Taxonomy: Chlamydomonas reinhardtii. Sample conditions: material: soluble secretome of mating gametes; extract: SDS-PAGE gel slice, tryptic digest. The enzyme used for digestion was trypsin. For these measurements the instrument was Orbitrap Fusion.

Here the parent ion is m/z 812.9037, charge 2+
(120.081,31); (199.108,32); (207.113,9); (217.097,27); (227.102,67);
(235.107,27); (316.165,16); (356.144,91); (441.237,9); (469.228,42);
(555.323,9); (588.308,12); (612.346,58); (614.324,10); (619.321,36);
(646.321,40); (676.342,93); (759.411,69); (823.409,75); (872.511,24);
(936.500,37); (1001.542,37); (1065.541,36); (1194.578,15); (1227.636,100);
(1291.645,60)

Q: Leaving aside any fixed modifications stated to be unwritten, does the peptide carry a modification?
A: Yes, list oxidation on M13.

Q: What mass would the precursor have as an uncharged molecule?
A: In daltons, 1623.793, from (m/z − 1.00728) × 2.

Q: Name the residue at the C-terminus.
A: R, that is, arginine.

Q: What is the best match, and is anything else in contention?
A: FSVPEELFGPLSM(ox)R [confident]

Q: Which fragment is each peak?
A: 120.081 immonium F, 199.108 PE-CO internal, 207.113 a2, 217.097 b2-H2O, 227.102 PE internal, 235.107 b2, 316.165 b3-H2O, 356.144 PEE internal, 469.228 PEEL internal, 555.323 y5-CH4SO, 612.346 y6-CH4SO, 614.324 y11-CH4SO 2+, 619.321 y5, 646.321 y11 2+, 676.342 y6, 759.411 y7-CH4SO, 823.409 y7, 936.500 y8, 1001.542 y9-CH4SO, 1065.541 y9, 1194.578 y10, 1227.636 y11-CH4SO, 1291.645 y11

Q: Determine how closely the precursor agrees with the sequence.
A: The m/z calculates to 812.9056, so the error is -2.4 ppm.

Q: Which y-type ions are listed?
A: y5, y6, y7, y8, y9, y10 and y11.

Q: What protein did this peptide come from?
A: AAA+ ATPase domain-containing protein (CHLRE_13g603225v5, A0A2K3D1A4), residues 189 to 202.

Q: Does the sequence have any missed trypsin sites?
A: No missed sites.